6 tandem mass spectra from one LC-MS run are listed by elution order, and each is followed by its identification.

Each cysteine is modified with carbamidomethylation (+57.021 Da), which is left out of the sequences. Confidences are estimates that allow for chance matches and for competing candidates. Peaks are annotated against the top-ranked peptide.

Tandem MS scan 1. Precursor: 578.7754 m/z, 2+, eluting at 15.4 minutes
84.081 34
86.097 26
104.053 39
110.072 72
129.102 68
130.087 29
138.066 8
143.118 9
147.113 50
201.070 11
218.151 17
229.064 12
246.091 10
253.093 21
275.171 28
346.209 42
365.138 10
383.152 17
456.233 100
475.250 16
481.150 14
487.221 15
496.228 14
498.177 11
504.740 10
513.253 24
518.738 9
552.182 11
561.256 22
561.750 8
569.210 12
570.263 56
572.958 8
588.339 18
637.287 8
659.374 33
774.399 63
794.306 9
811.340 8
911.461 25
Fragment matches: {"y1": 147.113, "y2": 218.151, "y3": 275.171, "y4": 346.209, "y5": 475.250, "y6": 588.339, "y7": 659.374, "y8": 774.399, "y9": 911.461, "y9^2+": 456.233, "y10^2+": 513.253, "b2": 246.091, "b3": 383.152, "b4": 498.177, "b5": 569.210, "b7": 811.340, "y1-H2O": 129.102, "y1-NH3": 130.087, "y10-NH3^2+": 504.740, "b2-NH3": 229.064, "b3-H2O": 365.138, "b4-NH3": 481.150, "b5-NH3": 552.182, "b7-NH3": 794.306, "precursor-NH3^2+": 570.263, "int HD": 253.093, "imm K-NH3": 84.081, "imm L/I": 86.097, "imm M": 104.053, "imm H": 110.072}
Call: MNHDAIEAGAK
Match probability: 0.99
Precursor neutral mass: 1155.536 Da

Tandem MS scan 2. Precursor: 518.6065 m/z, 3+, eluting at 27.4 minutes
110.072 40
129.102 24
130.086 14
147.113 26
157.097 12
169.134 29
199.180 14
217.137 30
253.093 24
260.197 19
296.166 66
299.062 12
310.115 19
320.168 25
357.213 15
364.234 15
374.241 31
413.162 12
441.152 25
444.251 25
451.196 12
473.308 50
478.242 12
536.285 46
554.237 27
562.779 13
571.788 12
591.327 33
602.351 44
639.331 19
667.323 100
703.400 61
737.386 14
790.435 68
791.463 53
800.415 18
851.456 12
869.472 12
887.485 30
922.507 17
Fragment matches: {"y1": 147.113, "y2": 260.197, "y3": 374.241, "y4": 473.308, "y5": 602.351, "y6": 703.400, "y7": 790.435, "y8": 887.485, "b3": 364.234, "b5": 536.285, "b6": 667.323, "y1-H2O": 129.102, "y1-NH3": 130.086, "y3-NH3": 357.213, "y8-H2O": 869.472, "a2": 199.180, "a6": 639.331, "int HD": 253.093, "int HDG": 310.115, "int HDGM": 441.152, "imm H": 110.072}
Call: LLHDGMPSTEVNLK
Match probability: 0.99
Precursor neutral mass: 1552.798 Da

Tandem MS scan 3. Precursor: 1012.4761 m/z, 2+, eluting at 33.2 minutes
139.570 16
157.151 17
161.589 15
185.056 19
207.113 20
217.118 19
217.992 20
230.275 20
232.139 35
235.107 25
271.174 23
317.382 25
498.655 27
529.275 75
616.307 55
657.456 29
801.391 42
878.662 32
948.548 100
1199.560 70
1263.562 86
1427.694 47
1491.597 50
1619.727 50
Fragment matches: {"y2": 232.139, "y5": 529.275, "y6": 616.307, "y8": 801.391, "y12": 1263.562, "y16": 1619.727, "b2": 235.107, "y12-CH4SO": 1199.560, "a2": 207.113}
Call: SFVAGADISEM[+15.9949]VNASPAEGR
Match probability: 0.90
Precursor neutral mass: 2022.938 Da

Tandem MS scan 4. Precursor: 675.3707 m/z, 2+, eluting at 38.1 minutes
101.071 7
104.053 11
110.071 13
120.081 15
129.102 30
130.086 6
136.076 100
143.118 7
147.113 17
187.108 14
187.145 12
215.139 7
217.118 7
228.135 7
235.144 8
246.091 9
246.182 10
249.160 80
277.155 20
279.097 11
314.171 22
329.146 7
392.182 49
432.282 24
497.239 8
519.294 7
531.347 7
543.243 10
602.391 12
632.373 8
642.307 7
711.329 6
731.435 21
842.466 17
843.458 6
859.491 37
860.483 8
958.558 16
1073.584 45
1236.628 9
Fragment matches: {"y1": 147.113, "y2": 246.182, "y4": 432.282, "y5": 531.347, "y6": 602.391, "y7": 731.435, "y8": 859.491, "y9": 958.558, "y10": 1073.584, "b2": 277.155, "b3": 392.182, "y1-H2O": 129.102, "y1-NH3": 130.086, "y8-NH3": 842.466, "a2": 249.160, "int VS": 187.108, "int VQ": 228.135, "int YD": 279.097, "int QEA": 329.146, "imm Q": 101.071, "imm Y": 136.076}
Call: LYDVQEAVSVVK
Match probability: 0.99
Precursor neutral mass: 1348.727 Da

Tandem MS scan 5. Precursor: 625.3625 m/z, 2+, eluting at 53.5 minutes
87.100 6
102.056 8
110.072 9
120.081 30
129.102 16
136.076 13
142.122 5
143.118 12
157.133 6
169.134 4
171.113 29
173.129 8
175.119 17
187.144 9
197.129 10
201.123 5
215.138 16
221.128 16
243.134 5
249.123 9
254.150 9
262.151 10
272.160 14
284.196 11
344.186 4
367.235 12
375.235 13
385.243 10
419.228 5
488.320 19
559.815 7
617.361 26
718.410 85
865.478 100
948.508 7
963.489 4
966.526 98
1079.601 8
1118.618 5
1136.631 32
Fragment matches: {"y1": 175.119, "y2": 262.151, "y3": 375.235, "y4": 488.320, "y5": 617.361, "y6": 718.410, "y7": 865.478, "y8": 966.526, "y9": 1079.601, "y10": 1136.631, "b2": 171.113, "b3": 284.196, "b4": 385.243, "y8-H2O": 948.508, "y10-H2O": 1118.618, "y10-H2O^2+": 559.815, "b4-H2O": 367.235, "a2": 143.118, "int LS-CO": 173.129, "int LT-CO": 187.144, "int LT-H2O": 197.129, "int LS": 201.123, "int LT": 215.138, "int TF-CO": 221.128, "int EI": 243.134, "int TF": 249.123, "int GLT-H2O": 254.150, "int GLT": 272.160, "int GLTF": 419.228, "imm E": 102.056, "imm F": 120.081}
Call: LGLTFTEILSR
Match probability: 0.99
Precursor neutral mass: 1248.710 Da

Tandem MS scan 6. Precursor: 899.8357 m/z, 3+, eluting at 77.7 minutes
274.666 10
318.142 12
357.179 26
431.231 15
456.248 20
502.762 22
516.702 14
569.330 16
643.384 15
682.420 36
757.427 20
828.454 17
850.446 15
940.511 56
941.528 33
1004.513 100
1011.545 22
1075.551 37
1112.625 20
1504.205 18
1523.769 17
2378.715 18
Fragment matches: {"y8": 850.446, "y10": 1004.513, "y10^2+": 502.762, "y11": 1075.551, "b4": 357.179, "b5": 456.248, "b6": 569.330, "b7": 682.420, "b11": 1112.625, "y10-CH4SO": 940.511, "int LPYG": 431.231, "int PYGIIV": 643.384}
Call: GLADVLLPYGIIVNAIAPGPTATSM[+15.9949]VK
Match probability: 0.90
Precursor neutral mass: 2696.485 Da

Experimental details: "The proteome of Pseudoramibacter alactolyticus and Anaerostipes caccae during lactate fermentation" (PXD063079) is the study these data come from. Species in the dataset: Anaerostipes caccae and Pseudoramibacter alactolyticus. Recorded for this sample: material: cells; time: mid-exponential phase. Cleaved with trypsin. The peptide ions were fragmented by HCD; the mass spectrometer was Q Exactive.